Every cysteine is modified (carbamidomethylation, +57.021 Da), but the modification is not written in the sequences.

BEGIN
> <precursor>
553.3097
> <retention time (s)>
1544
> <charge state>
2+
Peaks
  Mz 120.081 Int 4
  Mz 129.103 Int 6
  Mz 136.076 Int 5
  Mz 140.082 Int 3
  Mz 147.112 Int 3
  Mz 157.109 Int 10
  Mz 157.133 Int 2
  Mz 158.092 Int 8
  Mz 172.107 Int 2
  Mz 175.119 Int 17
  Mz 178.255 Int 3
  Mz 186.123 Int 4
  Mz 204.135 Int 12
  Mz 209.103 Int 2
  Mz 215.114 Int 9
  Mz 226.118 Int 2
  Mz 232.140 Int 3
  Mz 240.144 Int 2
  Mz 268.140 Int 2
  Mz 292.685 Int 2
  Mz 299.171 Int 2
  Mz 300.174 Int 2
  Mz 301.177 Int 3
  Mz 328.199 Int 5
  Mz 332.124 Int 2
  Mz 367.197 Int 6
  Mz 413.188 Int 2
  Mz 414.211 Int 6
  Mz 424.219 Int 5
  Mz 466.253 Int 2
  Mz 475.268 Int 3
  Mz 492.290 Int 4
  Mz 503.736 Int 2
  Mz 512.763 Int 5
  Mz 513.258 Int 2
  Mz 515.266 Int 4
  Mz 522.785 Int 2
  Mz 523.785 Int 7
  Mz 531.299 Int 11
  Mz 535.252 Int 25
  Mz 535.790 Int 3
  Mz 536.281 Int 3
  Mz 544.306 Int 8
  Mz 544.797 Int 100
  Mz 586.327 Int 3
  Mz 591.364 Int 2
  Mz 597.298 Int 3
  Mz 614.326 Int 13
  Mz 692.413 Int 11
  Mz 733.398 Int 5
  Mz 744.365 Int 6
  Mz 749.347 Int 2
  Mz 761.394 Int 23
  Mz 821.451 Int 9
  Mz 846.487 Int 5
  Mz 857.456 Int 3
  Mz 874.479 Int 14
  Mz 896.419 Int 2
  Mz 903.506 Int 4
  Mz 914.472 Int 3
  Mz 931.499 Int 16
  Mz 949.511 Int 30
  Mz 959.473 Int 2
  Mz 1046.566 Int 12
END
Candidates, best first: {"RQETVFLGR": "99%"}
Theoretical neutral mass: 1104.6040 Da; Error: +0.8 ppm; Explained intensity: 69%; Bonds covered: 8 of 8
Fragment ions:
120.081  immonium F
157.109  y1-H2O
158.092  y1-NH3
175.119  y1
215.114  y2-NH3
232.140  y2
268.140  b2-NH3
328.199  y3-NH3
414.211  b3
466.253  b8++
475.268  y4-NH3
492.290  y4
544.306  parent-H2O++
544.797  parent-NH3++
586.327  a5
591.364  y5
597.298  b5-NH3
614.326  b5
692.413  y6
733.398  a6
744.365  b6-NH3
761.394  b6
821.451  y7
846.487  a7
857.456  b7-NH3
874.479  b7
903.506  a8
914.472  b8-NH3
931.499  b8
949.511  y8

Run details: Species sampled: Moorella thermoacetica ATCC 39073. Protease for the digest: trypsin. Tandem mass spectra were obtained on Orbitrap Fusion Lumos by means of HCD fragmentation.